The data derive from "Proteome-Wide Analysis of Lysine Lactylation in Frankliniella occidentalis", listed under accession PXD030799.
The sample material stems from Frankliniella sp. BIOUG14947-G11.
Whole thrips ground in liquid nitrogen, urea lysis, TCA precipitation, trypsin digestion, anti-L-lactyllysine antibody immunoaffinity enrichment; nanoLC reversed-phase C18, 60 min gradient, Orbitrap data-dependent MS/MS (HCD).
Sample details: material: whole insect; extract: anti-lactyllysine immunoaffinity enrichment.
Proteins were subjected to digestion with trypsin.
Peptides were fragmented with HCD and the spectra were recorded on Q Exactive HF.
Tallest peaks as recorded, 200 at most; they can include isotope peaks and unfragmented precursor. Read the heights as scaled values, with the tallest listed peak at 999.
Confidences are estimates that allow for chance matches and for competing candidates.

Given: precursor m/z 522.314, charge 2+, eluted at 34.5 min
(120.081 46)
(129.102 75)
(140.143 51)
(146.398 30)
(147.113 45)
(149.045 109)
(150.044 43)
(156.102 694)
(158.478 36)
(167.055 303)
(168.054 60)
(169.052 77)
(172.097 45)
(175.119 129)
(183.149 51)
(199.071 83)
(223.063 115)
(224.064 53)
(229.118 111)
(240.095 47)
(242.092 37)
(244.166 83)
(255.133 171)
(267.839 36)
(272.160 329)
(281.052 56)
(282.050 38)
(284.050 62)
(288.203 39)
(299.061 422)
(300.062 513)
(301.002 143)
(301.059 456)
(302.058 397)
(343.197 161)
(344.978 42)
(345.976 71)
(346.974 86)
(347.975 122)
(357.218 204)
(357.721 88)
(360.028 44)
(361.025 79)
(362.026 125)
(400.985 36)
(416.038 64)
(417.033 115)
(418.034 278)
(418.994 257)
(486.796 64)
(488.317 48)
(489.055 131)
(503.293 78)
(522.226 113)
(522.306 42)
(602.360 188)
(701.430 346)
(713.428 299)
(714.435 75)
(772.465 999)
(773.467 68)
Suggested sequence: AK[+72.0211]AVNSILR 0.90
Modified residues: lactylation on K2 | Calculated mass: 1042.6135 Da | Share of listed intensity explained: 29% | Bond coverage: 7 of 8 | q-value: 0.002 | Order not fixed by the main ion series: S6-I7
Assigned peaks:
175.119,y1
288.203,y2
488.317,y4
602.360,y5
701.430,y6
772.465,y7
486.796,y8++
272.160,b2
343.197,b3
255.133,b2-NH3
244.166,a2
773.467,y7 iso1